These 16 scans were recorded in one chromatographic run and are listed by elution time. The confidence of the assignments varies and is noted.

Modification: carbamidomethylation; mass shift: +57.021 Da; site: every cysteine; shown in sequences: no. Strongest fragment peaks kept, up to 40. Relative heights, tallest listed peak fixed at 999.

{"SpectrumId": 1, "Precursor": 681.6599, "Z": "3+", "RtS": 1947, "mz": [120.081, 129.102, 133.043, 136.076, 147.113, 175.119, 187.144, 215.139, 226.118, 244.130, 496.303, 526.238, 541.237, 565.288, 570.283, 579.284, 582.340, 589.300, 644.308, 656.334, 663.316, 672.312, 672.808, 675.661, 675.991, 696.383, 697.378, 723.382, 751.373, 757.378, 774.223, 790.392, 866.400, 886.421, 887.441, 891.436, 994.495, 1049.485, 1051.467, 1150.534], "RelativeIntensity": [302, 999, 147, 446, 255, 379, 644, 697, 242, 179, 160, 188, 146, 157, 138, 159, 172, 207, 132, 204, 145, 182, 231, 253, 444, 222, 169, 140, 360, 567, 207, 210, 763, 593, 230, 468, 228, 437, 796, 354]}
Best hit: DN[Ammonia-loss]TRAPIDKYETCHLAR (confidence 0.70)
Fragment ions:
133.043,immonium C(cam)
136.076,immonium Y
175.119,y_1
244.130,DK internal
496.303,y_4
541.237,b_5
570.283,b_10-H2O²⁺
579.284,b_10²⁺
589.300,y_9²⁺
656.334,y_5
675.661,precursor-H2O³⁺
675.991,precursor-NH3³⁺
723.382,a_7
751.373,b_7
757.378,y_6
866.400,b_8
886.421,y_7
994.495,b_9
1049.485,y_8

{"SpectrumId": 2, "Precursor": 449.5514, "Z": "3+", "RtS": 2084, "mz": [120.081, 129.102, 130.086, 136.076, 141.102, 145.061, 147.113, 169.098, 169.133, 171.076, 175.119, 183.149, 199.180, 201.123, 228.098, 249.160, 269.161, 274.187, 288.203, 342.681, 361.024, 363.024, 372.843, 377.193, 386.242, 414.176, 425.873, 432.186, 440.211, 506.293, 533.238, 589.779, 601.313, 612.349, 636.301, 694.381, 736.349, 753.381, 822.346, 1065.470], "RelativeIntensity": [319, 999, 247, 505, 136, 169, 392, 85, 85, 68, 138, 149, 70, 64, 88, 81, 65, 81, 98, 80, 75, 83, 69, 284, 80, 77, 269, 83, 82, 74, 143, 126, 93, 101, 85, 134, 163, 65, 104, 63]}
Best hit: APIDKYETCHL (confidence 0.75)
Fragment ions:
136.076,immonium Y
141.102,a_2
169.098,b_2
269.161,y_2
425.873,y_10³⁺
533.238,y_8²⁺
589.779,y_9²⁺
822.346,y_6
1065.470,y_8

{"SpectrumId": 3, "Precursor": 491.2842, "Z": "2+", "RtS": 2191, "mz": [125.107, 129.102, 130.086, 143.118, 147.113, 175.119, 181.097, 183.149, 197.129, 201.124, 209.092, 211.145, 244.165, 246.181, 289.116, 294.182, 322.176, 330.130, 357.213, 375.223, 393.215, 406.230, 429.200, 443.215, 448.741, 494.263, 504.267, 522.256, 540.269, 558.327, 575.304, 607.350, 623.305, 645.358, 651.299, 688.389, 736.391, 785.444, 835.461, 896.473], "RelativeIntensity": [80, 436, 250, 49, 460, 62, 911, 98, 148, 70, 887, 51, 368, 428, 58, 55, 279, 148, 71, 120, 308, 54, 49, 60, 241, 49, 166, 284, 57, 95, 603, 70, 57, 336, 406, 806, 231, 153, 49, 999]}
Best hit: IT[Dehydrated]PLAEEVK (confidence 0.90)
Calculated mass: 980.5542 Da | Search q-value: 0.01 | Species: Dicentrarchus labrax
Fragment ions:
129.102,y_1-H2O
130.086,y_1-NH3
147.113,y_1
197.129,b_2
246.181,y_2
294.182,b_3
330.130,AEE internal
357.213,y_3-H2O
375.223,y_3
429.200,AEEV internal
443.215,LAEE internal
504.267,y_4
540.269,PLAEE internal
575.304,y_5
607.350,b_6
688.389,y_6
736.391,b_7
785.444,y_7
835.461,b_8

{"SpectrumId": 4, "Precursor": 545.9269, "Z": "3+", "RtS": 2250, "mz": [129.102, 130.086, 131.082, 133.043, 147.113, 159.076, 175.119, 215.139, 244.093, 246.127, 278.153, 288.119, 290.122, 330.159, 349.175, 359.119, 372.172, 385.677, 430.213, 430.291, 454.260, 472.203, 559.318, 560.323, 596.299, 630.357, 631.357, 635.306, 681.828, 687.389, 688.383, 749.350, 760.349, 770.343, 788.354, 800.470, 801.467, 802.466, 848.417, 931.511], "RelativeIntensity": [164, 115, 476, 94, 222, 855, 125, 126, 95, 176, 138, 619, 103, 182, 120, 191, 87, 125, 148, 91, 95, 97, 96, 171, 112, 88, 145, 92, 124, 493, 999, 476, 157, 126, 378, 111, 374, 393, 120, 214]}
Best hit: CLRPCTVNEDLMK (confidence 0.75)
Fragment ions:
129.102,y_1-H2O
130.086,y_1-NH3
133.043,a_1
147.113,y_1
246.127,a_2
278.153,y_2
359.119,NED internal
385.677,b_6-H2O²⁺
472.203,NEDL internal
635.306,y_5
681.828,y_11²⁺
749.350,y_6
770.343,b_6-H2O
788.354,b_6
848.417,y_7

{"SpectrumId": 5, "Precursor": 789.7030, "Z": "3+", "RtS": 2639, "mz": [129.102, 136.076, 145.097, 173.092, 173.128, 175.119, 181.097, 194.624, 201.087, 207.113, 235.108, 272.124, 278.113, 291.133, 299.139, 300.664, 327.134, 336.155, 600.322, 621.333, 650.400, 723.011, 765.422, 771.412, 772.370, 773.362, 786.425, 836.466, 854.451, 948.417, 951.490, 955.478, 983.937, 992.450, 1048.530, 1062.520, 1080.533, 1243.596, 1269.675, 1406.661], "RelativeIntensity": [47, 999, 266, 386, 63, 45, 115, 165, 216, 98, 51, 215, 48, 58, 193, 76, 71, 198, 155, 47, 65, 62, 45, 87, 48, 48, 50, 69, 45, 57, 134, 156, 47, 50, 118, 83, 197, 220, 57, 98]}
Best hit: AEALASQASCDNEIVSVPDRGR with a sodium ion in place of a proton (+21.982 Da) (unlocalised) (confidence 0.40)
Fragment ions:
173.092,a_2
175.119,y_1
194.624,y_3²⁺
201.087,b_2
272.124,b_3
300.664,y_5²⁺
600.322,y_5
621.333,y_11²⁺
723.011,y_20³⁺
786.425,y_7

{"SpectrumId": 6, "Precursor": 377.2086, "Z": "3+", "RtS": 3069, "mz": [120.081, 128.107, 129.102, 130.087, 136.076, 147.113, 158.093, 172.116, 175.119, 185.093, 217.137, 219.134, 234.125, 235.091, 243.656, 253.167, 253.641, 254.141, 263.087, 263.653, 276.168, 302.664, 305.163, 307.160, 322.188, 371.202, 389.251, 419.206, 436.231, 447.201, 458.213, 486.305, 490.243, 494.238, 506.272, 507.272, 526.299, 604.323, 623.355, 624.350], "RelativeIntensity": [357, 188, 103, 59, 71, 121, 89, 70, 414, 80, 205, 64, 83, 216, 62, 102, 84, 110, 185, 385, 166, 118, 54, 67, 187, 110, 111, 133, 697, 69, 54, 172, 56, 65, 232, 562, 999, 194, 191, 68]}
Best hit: [Acetyl]-LRVDPANFR (confidence 0.65)
Fragment ions:
120.081,immonium F
128.107,a_1
158.093,y_1-NH3
175.119,y_1
254.141,y_4²⁺
263.653,b_4²⁺
302.664,y_5²⁺
305.163,y_2-NH3
322.188,y_2
371.202,precursor-H2O³⁺
419.206,y_3-NH3
436.231,y_3
490.243,y_4-NH3
507.272,y_4
526.299,b_4
604.323,y_5
623.355,b_5

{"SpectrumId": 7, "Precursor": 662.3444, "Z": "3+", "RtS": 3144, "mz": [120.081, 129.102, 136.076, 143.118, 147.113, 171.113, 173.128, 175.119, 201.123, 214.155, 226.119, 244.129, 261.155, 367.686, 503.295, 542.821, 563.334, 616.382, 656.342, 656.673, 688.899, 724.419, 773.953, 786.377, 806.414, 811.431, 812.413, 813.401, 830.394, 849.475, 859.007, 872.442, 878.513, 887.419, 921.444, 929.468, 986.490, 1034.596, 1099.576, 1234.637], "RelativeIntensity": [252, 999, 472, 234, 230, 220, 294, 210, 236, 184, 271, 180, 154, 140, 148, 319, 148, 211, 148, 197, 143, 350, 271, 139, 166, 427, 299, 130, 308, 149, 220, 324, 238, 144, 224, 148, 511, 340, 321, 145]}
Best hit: QITHRN[Deamidated]SLLDNEAFGLR (confidence 0.80)
Fragment ions:
120.081,immonium F
175.119,y_1
214.155,a_2
367.686,b_6-NH3²⁺
563.334,y_5
656.342,precursor-H2O³⁺
656.673,precursor-NH3³⁺
806.414,y_7
813.401,y_14-NH3²⁺
872.442,y_15²⁺
921.444,y_8
1234.637,y_11

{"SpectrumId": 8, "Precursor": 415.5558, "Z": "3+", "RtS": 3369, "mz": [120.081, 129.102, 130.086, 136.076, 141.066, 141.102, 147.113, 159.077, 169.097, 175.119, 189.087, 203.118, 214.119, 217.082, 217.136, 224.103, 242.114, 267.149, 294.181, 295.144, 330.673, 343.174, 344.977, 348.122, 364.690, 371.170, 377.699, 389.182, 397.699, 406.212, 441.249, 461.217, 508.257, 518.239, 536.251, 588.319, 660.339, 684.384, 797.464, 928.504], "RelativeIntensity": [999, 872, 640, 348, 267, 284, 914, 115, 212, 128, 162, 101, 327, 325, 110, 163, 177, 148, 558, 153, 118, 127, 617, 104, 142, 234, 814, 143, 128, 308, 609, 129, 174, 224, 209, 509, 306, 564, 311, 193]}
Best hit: VSEMISFFKR with an M+1 precursor (confidence 0.80)
Fragment ions:
120.081,immonium F
169.097,b_2-H2O
175.119,y_1
684.384,y_5
797.464,y_6
928.504,y_7

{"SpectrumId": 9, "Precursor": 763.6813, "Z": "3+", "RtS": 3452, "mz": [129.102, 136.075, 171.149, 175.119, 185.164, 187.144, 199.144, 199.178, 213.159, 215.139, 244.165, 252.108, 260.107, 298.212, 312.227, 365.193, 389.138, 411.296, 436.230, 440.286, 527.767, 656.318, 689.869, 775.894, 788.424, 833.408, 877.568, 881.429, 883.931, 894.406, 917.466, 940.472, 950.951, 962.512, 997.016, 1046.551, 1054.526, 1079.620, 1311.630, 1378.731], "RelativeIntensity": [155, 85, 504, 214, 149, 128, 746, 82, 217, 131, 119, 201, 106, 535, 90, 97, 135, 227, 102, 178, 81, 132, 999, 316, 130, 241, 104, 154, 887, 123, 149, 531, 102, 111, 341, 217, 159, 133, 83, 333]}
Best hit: VCELNSN[Deamidated]IFGASDPCRGTYK (confidence 0.30); or VCELN[Deamidated]SNIFGASDPCRGTYK (confidence 0.25)
Fragment ions for the leading candidate:
129.102,y_1-H2O
136.075,immonium Y
260.107,b_2
881.429,y_7
894.406,y_16²⁺
950.951,y_17²⁺

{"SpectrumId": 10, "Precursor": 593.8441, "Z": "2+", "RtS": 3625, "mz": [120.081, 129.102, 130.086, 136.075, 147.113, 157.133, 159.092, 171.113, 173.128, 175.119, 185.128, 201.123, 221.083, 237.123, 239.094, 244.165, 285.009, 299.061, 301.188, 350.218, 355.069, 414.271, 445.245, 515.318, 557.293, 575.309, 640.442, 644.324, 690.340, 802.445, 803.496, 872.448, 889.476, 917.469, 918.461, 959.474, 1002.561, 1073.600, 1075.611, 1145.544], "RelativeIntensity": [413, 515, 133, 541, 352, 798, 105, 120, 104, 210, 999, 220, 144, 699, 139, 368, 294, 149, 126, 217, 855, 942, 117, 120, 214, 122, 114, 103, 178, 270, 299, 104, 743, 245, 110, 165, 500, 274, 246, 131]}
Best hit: IALSGT[Dehydrated]FTPGIK (confidence 0.80)
Fragment ions:
120.081,immonium F
129.102,y_1-H2O
130.086,y_1-NH3
147.113,y_1
157.133,a_2
171.113,GI internal
173.128,LS-CO internal
185.128,b_2
201.123,LS internal
414.271,y_4
445.245,y_9²⁺
515.318,y_5
802.445,y_8
872.448,y_9-NH3
889.476,y_9
1002.561,y_10
1073.600,y_11

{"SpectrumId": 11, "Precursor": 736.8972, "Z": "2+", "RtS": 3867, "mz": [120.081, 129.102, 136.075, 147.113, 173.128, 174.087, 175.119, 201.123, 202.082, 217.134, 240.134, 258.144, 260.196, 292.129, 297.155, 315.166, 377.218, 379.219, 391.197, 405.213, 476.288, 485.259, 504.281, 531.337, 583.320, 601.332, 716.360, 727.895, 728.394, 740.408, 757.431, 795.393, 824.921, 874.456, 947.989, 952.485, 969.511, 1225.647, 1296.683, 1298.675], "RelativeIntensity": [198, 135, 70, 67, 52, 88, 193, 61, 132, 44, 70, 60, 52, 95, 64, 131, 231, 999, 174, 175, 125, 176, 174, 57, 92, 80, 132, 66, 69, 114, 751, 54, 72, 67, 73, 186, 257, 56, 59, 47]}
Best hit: LSGFVPDPESLRR (confidence 0.99)
Calculated mass: 1471.7783 Da | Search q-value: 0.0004
Fragment ions:
120.081,immonium F
173.128,a_2
175.119,y_1
201.123,b_2
240.134,b_3-H2O
258.144,b_3
292.129,SGF internal
377.218,a_4
379.219,y_6²⁺
391.197,SGFV internal
405.213,b_4
476.288,a_5
485.259,y_8²⁺
504.281,b_5
531.337,y_4
583.320,b_6-H2O
601.332,b_6
716.360,b_7
727.895,precursor-H2O²⁺
728.394,precursor-H2O²⁺ isotope
740.408,y_6-NH3
757.431,y_6
952.485,y_8-NH3
969.511,y_8
1298.675,b_12

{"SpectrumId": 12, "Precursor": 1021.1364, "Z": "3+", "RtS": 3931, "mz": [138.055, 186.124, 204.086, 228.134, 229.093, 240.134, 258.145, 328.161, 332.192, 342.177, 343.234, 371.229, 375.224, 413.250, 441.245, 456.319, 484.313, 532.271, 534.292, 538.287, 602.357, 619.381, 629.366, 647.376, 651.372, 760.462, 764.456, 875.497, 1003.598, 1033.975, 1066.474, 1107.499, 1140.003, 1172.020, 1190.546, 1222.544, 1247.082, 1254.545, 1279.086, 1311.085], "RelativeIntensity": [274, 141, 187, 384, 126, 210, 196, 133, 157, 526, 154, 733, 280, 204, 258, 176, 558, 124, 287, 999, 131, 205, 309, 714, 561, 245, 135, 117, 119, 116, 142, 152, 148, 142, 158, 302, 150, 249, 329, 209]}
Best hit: LNNVLTEM[Dioxidation]GMTDM[Oxidation]FGDRADLSGIAEGQK (confidence 0.15); or LNNVLTEMGM[Dioxidation]TDM[Oxidation]FGDRADLSGIAEGQK (confidence 0.10); or LNNVLTEM[Dioxidation]GM[Oxidation]TDMFGDRADLSGIAEGQK (confidence 0.10)
Fragment ions for the leading candidate:
228.134,b_2
258.145,y_2-NH3
328.161,NNV internal
332.192,y_3
342.177,b_3
371.229,LSGI internal
413.250,a_4
441.245,b_4
532.271,y_5
1222.544,y_23-CH4SO²⁺
1254.545,y_23²⁺
1279.086,y_24-CH4SO²⁺
1311.085,y_24²⁺

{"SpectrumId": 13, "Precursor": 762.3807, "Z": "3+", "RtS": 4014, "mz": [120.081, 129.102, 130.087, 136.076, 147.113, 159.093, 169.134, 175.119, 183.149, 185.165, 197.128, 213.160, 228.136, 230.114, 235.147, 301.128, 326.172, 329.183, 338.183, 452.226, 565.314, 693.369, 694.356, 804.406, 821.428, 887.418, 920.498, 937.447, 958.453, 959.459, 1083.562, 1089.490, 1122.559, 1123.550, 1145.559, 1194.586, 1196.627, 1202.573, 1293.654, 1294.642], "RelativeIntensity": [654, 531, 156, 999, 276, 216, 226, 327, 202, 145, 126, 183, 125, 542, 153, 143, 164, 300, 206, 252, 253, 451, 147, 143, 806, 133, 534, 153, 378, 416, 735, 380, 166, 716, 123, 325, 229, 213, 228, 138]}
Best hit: ATKEN[Deamidated]VDQAMIYVQQINYR (confidence 0.50); or ATKENVDQ[Deamidated]AMIYVQQINYR (confidence 0.45)
Fragment ions for the leading candidate:
136.076,immonium Y
175.119,y_1
228.136,VQ internal
338.183,y_2
452.226,y_3
565.314,y_4
693.369,y_5
804.406,y_6-NH3
821.428,y_6
887.418,b_8
920.498,y_7
958.453,b_9
959.459,b_9 isotope
1083.562,y_8
1089.490,b_10
1202.573,b_11

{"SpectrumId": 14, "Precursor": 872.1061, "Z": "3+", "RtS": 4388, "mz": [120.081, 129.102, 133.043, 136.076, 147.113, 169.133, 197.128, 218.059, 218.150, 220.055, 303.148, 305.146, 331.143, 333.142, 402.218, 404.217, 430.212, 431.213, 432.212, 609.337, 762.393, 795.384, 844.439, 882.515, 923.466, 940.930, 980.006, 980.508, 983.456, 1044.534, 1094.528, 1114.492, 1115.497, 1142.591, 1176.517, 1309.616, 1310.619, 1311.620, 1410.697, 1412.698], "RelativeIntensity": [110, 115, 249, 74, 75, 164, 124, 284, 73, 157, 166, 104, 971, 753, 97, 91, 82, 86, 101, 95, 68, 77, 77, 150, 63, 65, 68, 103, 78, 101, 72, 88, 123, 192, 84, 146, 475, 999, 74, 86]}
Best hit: LGCPVEIDDNSEDLRSPLSVSIAK (confidence 0.90)
Calculated mass: 2613.2956 Da | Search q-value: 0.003 | Species: Dicentrarchus labrax
Fragment ions:
129.102,y_1-H2O
133.043,immonium C(cam)
147.113,y_1
218.150,y_2
303.148,a_3
331.143,b_3
923.466,y_17²⁺
940.930,b_17-NH3²⁺
980.006,y_18²⁺
980.508,y_18²⁺ isotope
1044.534,y_19²⁺
1142.591,y_21²⁺

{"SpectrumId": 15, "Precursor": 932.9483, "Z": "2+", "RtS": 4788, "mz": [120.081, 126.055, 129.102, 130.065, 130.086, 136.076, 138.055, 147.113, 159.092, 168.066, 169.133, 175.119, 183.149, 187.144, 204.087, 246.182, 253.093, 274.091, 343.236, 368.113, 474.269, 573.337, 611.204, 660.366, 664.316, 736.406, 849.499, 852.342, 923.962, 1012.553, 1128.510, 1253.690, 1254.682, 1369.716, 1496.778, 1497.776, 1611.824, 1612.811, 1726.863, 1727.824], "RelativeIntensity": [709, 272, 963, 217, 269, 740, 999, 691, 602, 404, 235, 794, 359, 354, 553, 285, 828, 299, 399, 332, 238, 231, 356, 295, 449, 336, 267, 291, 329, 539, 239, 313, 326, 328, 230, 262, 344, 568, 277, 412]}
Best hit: HDDQDQLYLYVLGER with an M+1 precursor (confidence 0.99)
Calculated mass: 1862.8799 Da | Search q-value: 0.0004 | Species: Dicentrarchus labrax
Fragment ions:
136.076,immonium Y
175.119,y_1
253.093,b_2
368.113,b_3
474.269,y_4
573.337,y_5
611.204,b_5
736.406,y_6
849.499,y_7
852.342,b_7
1012.553,y_8
1128.510,b_9
1253.690,y_10
1496.778,y_12
1497.776,y_12 isotope
1611.824,y_13

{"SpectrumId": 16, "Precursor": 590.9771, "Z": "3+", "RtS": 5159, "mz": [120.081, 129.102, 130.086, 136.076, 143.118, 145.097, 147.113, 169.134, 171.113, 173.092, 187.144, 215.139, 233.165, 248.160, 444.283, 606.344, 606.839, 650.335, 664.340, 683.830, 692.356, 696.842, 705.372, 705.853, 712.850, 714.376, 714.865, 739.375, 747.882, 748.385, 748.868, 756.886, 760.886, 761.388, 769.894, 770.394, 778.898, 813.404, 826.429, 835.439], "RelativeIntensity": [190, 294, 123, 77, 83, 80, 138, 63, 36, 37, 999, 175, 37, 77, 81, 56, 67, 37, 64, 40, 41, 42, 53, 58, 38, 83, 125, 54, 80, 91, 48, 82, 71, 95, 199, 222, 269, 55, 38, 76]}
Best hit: TLETDKIFDLLPVTK, carrying a calcium ion in place of two protons (+37.947 Da) at an undetermined site (confidence 0.90)
Species: Dicentrarchus labrax
Fragment ions:
120.081,immonium F
129.102,y_1-H2O
130.086,y_1-NH3
147.113,y_1
187.144,a_2
215.139,b_2
248.160,y_2
444.283,y_4
606.344,y_10²⁺
705.372,y_12-H2O²⁺
712.850,b_12²⁺
714.376,y_12²⁺
769.894,y_13-H2O²⁺
770.394,y_13-H2O²⁺ isotope
778.898,y_13²⁺
826.429,y_14-H2O²⁺
835.439,y_14²⁺

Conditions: Sample organism: Dicentrarchus labrax. Experimental condition: material: blood serum. The proteins were cleaved with trypsin. Source instrument: Orbitrap Exploris 480.